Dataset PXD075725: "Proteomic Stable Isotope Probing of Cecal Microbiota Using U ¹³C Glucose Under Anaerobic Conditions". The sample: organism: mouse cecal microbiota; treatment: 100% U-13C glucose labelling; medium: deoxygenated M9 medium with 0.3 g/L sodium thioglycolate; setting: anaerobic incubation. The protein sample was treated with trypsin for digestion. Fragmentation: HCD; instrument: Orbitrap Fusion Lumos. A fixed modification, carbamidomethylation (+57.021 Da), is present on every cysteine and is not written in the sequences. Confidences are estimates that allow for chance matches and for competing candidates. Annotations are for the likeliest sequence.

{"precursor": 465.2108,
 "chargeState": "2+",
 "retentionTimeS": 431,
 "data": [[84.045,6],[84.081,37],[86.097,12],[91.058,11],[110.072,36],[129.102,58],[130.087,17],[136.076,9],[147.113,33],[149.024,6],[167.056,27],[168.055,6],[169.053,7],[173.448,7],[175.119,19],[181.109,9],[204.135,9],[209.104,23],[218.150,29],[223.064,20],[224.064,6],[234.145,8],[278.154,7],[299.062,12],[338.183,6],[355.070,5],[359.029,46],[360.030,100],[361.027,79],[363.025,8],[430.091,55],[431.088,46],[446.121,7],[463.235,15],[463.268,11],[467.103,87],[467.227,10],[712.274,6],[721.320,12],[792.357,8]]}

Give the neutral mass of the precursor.
Neutral mass = 2 × (m/z − 1.00728) = 928.407 Da.

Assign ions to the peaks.
147.113: y1, 218.150: y2, 721.320: y7, 792.357: y8, 209.104: b2, 712.274: b7, 129.102: y1-H2O, 130.087: y1-NH3, 181.109: a2, 84.045: immonium E-H2O, 84.081: immonium K-NH3, 110.072: immonium H

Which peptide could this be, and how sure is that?
HAAMGEDAK
Match probability: 0.99

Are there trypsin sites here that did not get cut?
Missed sites: 0.